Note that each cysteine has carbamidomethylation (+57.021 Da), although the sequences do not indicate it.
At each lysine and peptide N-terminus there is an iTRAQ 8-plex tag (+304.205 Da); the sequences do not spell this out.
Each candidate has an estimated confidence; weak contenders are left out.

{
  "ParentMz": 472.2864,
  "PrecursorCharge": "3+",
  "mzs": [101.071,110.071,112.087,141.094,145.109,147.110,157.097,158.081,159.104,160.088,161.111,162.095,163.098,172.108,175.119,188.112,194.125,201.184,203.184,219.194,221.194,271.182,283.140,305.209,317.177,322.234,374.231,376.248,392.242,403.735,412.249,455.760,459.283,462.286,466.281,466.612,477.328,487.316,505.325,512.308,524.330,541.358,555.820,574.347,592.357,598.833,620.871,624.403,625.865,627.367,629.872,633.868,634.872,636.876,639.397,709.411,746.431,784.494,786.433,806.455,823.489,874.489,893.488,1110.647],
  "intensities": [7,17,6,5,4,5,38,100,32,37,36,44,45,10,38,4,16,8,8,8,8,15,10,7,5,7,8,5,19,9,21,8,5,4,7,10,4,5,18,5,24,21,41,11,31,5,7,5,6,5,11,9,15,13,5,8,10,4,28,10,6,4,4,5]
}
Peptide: SLSPGQPIRR
Posterior probability: 0.99
Precursor mass error: +1.0 ppm
Matched intensity: 34%
Bond coverage: 6 of 9
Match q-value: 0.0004
From protein: SH3 domain-containing protein (PTTT1_LOCUS1146, A0A8J9RYU6)
Residues: 66-75
Precursor neutral mass: 1413.837 Da
Order not shown by the fragments: P4-G5, P7-R9
Annotated peaks: 101.071: immonium Q, 112.087: immonium R-NH3, 175.119: y1, 271.182: y4(2+), 283.140: int(PGQ), 392.242: b1, 403.735: y7-NH3(2+), 412.249: y7(2+), 455.760: y8(2+), 466.281: prec-H2O(3+), 466.612: prec-NH3(3+), 477.328: a2, 487.316: b2-H2O, 505.325: b2, 512.308: y9(2+), 524.330: y4-NH3, 541.358: y4, 574.347: b3-H2O, 592.357: b3, 620.871: b9(2+), 709.411: y6-NH3, 746.431: b5, 806.455: y7-NH3, 823.489: y7, 874.489: b6, 893.488: y8-NH3

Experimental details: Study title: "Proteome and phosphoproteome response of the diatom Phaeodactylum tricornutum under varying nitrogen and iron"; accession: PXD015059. Species sampled: Phaeodactylum tricornutum. Experimental condition: material: cells. The proteins had been digested by trypsin. Tandem mass spectra were obtained on LTQ Orbitrap Velos.